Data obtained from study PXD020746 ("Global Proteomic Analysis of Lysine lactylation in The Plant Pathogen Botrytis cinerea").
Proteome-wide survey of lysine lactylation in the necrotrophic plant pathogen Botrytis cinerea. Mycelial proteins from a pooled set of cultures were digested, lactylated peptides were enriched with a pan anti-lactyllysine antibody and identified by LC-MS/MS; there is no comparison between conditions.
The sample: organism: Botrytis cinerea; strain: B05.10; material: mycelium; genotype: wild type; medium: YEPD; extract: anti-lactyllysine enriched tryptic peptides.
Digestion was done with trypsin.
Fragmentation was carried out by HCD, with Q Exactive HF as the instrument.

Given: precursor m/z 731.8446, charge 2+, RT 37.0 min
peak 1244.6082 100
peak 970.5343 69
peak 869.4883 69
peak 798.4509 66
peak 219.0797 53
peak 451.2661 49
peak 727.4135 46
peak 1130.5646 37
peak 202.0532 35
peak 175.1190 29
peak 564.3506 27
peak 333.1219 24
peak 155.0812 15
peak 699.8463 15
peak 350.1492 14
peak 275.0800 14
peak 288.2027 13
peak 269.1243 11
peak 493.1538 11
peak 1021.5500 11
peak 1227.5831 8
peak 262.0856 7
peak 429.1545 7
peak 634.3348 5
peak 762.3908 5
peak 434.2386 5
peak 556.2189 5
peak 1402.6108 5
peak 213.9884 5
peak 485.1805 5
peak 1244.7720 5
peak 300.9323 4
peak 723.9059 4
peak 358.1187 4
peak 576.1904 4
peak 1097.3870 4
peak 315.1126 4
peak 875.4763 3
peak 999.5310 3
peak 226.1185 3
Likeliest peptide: AM(ox)NC(cam)TAAYIYIR
Match confidence: secure, 99%
Theoretical neutral mass: 1461.6745 Da | Precursor error: +0.1 ppm | Backbone bonds with an ion: 10 of 11 | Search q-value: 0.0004 | Residues whose order the peaks leave open: A1-M2
Interpreted peaks: y10 = 1244.6082, y8 = 970.5343, y7 = 869.4883, y6 = 798.4509, b2 = 219.0797, y3 = 451.2661, y5 = 727.4135, y9 = 1130.5646, y1 = 175.1190, y4 = 564.3506, b3 = 333.1219, b2-CH4SO = 155.0812, precursor-CH4SO++ = 699.8463, int. NC(cam) = 275.0800, y2 = 288.2027, b3-CH4SO = 269.1243, b4 = 493.1538, y10-NH3 = 1227.5831, int. M(ox)N = 262.0856, b4-CH4SO = 429.1545, y3-NH3 = 434.2386, b5-H2O = 576.1904, b3-H2O = 315.1126